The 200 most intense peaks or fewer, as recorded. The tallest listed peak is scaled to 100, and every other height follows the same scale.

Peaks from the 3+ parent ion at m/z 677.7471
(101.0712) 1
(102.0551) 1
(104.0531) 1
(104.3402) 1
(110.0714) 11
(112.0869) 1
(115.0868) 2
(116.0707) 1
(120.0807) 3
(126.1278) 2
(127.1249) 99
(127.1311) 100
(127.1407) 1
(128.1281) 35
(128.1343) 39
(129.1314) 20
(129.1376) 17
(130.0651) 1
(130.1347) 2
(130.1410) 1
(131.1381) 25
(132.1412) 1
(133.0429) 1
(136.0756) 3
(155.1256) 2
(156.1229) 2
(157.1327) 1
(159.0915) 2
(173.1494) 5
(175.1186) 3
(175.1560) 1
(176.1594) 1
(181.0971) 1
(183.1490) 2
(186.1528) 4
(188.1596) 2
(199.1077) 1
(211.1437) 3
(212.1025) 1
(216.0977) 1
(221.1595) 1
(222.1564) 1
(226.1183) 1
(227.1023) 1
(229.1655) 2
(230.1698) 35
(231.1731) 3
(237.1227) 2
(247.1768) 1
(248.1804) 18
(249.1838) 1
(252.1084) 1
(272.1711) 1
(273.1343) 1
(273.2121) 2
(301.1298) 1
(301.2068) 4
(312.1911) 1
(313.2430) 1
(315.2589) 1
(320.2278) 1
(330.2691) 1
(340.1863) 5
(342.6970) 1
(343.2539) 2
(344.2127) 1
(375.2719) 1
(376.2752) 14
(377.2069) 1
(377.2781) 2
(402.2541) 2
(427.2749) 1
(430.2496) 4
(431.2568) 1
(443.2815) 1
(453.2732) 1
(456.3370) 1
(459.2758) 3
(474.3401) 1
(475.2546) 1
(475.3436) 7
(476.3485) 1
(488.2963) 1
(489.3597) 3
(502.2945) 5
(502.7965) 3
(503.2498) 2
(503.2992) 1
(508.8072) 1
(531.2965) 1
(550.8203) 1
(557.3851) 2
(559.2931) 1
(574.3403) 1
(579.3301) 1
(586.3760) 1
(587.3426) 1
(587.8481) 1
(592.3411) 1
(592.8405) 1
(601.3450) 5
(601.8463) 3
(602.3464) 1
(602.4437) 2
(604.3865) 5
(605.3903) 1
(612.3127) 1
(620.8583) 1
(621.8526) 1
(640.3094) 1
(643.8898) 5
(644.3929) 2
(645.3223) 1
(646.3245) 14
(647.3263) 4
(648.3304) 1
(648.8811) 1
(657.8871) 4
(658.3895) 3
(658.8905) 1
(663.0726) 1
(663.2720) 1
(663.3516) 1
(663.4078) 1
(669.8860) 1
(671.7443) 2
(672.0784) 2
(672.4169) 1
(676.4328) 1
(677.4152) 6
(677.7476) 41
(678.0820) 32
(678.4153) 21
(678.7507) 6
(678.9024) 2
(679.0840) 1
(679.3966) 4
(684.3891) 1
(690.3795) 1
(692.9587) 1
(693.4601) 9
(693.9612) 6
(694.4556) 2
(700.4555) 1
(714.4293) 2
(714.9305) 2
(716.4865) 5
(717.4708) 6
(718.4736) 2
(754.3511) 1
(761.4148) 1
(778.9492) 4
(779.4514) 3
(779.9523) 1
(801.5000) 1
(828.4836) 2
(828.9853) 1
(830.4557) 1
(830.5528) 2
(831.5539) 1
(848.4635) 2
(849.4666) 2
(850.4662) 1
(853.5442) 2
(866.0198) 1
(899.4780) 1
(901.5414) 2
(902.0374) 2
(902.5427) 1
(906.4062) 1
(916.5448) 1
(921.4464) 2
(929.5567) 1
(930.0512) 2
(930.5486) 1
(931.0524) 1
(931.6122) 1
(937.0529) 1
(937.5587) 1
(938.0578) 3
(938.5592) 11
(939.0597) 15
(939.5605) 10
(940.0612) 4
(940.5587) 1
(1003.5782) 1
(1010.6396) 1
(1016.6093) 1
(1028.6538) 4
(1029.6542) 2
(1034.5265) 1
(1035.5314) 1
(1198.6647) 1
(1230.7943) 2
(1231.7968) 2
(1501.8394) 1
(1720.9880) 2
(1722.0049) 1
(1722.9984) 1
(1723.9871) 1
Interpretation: [+229.1629]-AETDK[+229.1629]PTIIEVK[+229.1629]
ID confidence: confident, 99%
Matched intensity: 72%; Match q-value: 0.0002; Observed mass: 2030.219 Da; Stretches of unproven order: none
Annotated peaks: 376.2752 = y1, 475.3436 = y2, 604.3865 = y3, 717.4708 = y4, 830.5528 = y5, 1028.6538 = y7, 693.4601 = y8++, 801.5000 = y10++, 866.0198 = y11++, 301.2068 = b1, 430.2496 = b2, 531.2965 = b3, 646.3245 = b4, 1003.5782 = b5, 502.2945 = b5++, 550.8203 = b6++, 601.3450 = b7++, 657.8871 = b8++, 714.4293 = b9++, 778.9492 = b10++, 828.4836 = b11++, 586.3760 = y3-H2O, 1010.6396 = y7-H2O, 592.3411 = b7-H2O++, 648.8811 = b8-H2O++, 273.2121 = a1, 402.2541 = a2, 671.7443 = p-H2O+++, 677.7476 = p+++, 312.1911 = int. PTI, 574.3403 = int. TDK[+229.1629], 102.0551 = Imm-E, 230.1698 = cleaved tag, 126.1278 = reporter, 127.1249 = reporter, 127.1311 = reporter, 128.1281 = reporter, 128.1343 = reporter, 129.1314 = reporter, 129.1376 = reporter, 130.1347 = reporter, 130.1410 = reporter, 131.1381 = reporter, 132.1412 = reporter iso1, 231.1731 = cleaved tag iso1, 377.2781 = y1 iso1, 431.2568 = b2 iso1, 476.3485 = y2 iso1, 502.7965 = b5++ iso1, 503.2992 = b5++ iso2, 592.8405 = b7-H2O++ iso1, 601.8463 = b7++ iso1, 602.3464 = b7++ iso2, 605.3903 = y3 iso1, 647.3263 = b4 iso1, 648.3304 = b4 iso2, 658.3895 = b8++ iso1, 658.8905 = b8++ iso2, 672.0784 = p-H2O+++ iso1, 672.4169 = p-H2O+++ iso2, 678.0820 = p+++ iso1, 678.4153 = p+++ iso2, 678.7507 = p+++ iso3, 693.9612 = y8++ iso1, 714.9305 = b9++ iso1, 718.4736 = y4 iso1, 779.4514 = b10++ iso1, 779.9523 = b10++ iso2, 828.9853 = b11++ iso1, 831.5539 = y5 iso1, 1029.6542 = y7 iso1

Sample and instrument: Enzyme: trypsin. Precursors were fragmented using HCD; instrument: Q Exactive.